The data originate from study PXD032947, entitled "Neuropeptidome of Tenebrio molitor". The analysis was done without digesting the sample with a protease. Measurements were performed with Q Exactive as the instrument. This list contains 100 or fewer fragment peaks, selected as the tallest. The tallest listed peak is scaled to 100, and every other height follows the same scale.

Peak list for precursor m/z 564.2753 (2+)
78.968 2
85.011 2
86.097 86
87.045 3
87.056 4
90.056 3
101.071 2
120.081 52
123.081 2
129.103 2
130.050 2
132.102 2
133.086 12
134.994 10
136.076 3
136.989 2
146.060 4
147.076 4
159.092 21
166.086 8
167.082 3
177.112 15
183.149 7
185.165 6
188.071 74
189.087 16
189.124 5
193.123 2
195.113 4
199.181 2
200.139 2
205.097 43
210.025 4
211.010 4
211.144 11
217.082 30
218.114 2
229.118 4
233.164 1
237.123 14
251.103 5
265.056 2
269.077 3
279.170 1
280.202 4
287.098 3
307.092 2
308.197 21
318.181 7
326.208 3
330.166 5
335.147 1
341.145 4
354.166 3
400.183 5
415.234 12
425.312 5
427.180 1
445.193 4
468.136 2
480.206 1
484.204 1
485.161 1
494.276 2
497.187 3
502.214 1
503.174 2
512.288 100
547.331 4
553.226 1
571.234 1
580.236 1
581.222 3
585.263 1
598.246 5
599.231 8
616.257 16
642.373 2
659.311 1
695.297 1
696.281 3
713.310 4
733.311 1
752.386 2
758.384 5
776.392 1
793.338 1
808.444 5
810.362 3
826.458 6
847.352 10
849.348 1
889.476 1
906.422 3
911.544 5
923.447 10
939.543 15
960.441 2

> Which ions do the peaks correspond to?
- 205.097: y1
- 318.181: y2
- 415.234: y3
- 512.288: y4
- 217.082: b2
- 330.166: b3
- 445.193: b4
- 502.214: b5
- 616.257: b6
- 713.310: b7
- 810.362: b8
- 923.447: b9
- 494.276: y4-18
- 427.180: b4-18
- 484.204: b5-18
- 598.246: b6-18
- 599.231: b6-17
- 695.297: b7-18
- 696.281: b7-17
- 793.338: b8-17
- 906.422: b9-17
- 189.087: a2
- 183.149: internal PL-28
- 195.113: internal PP
- 211.144: internal PL
- 229.118: internal LD
- 287.098: internal DGN
- 308.197: internal PPL
- 400.183: internal LDGN
- 86.097: Imm-L/I
- 87.056: Imm-N
- 159.092: Imm-W

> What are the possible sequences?
SELDGNPPLW 99%

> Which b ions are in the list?
b2, b3, b4, b5, b6, b7, b8 and b9.